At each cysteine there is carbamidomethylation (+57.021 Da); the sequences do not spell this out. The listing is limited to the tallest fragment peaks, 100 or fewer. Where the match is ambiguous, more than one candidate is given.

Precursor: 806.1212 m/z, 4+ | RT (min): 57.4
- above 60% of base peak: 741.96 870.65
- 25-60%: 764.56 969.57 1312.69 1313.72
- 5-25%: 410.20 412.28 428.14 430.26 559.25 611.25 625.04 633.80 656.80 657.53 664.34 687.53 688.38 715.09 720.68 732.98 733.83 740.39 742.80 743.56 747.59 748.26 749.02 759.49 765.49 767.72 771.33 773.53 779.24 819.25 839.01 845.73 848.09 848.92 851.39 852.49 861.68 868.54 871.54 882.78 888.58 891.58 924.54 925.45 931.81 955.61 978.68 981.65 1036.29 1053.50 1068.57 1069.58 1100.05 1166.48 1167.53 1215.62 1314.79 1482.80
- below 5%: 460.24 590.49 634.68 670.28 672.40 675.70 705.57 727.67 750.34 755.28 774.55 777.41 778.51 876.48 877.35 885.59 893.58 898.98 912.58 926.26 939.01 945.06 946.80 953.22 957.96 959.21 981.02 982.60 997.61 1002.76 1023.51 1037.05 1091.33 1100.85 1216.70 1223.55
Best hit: [Formyl]-CKLEEMGFKDTDPDSKPFSLQETYEAK
Match probability: 85%
Modifications: formylation on the N-terminus
Elemental formula: C140H213N33O50S2
Calculated mass: 3220.4580 Da
Error: -0.7 ppm
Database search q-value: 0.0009
Stretches of unproven order: C1-L3, T11-D12, P13-D14, S15-K16, S19-L20, T23-K27
Fragment assignments: 430.26 is b3 | 559.25 is b4 | 611.25 is y5 | 656.80 is y11^2 | 670.28 is b5-H2O | 740.39 is y6 | 741.96 is b12^2 | 764.56 is y13^2 | 819.25 is b6 | 839.01 is b14-H2O^2 | 845.73 is y22^3 | 848.09 is b14^2 | 851.39 is y7-NH3 | 852.49 is y7-NH3+i | 868.54 is y7 | 870.65 is y15^2 | 876.48 is b7 | 931.81 is y24^3 | 955.61 is b16^2 | 969.57 is y17-H2O^2 or y25^3 | 978.68 is y17^2 | 1023.51 is b8 | 1036.29 is y18^2 | 1068.57 is y9 | 1069.58 is y9+i | 1100.05 is y19^2 | 1215.62 is y10 | 1216.70 is y10+i | 1312.69 is y11 | 1313.72 is y11+i

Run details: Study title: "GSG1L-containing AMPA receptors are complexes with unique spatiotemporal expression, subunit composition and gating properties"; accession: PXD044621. The sample was sourced from Rattus norvegicus. The sample: material: brain membranes; extract: affinity purified protein complexes, in-gel tryptic digest. The enzyme used for digestion was trypsin. MS/MS acquired on LTQ Orbitrap Elite. Low-resolution MS/MS; allow 0.5 m/z on fragment masses.